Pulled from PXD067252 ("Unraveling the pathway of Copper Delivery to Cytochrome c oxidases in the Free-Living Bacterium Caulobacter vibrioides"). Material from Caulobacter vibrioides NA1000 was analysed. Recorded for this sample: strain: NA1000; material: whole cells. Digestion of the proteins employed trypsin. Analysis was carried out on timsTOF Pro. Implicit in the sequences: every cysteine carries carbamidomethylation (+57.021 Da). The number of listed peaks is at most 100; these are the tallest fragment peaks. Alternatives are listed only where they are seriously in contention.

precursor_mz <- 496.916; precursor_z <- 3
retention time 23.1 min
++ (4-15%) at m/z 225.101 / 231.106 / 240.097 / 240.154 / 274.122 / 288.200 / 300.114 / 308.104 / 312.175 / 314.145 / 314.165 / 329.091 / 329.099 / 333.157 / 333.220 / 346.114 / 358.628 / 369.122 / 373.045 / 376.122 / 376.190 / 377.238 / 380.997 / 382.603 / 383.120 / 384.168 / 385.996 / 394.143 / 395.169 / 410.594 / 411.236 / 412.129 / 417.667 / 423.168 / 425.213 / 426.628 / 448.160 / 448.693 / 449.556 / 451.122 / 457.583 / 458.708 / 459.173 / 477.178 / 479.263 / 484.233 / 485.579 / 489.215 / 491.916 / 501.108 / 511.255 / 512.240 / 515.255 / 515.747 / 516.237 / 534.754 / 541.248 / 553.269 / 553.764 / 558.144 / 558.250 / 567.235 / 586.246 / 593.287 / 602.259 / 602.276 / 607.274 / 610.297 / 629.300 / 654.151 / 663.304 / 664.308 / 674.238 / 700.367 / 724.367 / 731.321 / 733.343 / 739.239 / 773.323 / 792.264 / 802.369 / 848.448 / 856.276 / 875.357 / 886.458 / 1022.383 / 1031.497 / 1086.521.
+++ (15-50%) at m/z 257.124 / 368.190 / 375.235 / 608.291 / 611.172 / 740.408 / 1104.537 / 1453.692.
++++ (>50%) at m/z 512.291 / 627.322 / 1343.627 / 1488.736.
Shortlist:
1. KQQGCFLDHSIR: 99%
Modifications: only the fixed ones
Formula: C63H101N21O19S
Intensity explained: 46%
Bonds covered: 7 of 11
Measured neutral mass: 1487.726 Da
Residues whose order the peaks leave open: K1-Q3, G4-C5, I11-R12
Fragment annotation: 512.29: y4; 1488.74: precursor; 627.32: y5; 1343.63: y11-NH3; 375.24: y3; 608.29: y10-NH3(2+); 740.41: y6; 1104.54: y9; 368.19: b3-NH3; 610.30: y5-NH3; 288.20: y2; 314.17: y5(2+); 515.26: y8-H2O(2+); 602.28: b5; 376.19: internal FLD; 314.15: internal QQG; 425.21: b4-NH3; 1086.52: y9-H2O; 731.32: b6-H2O; 515.75: y8-NH3(2+)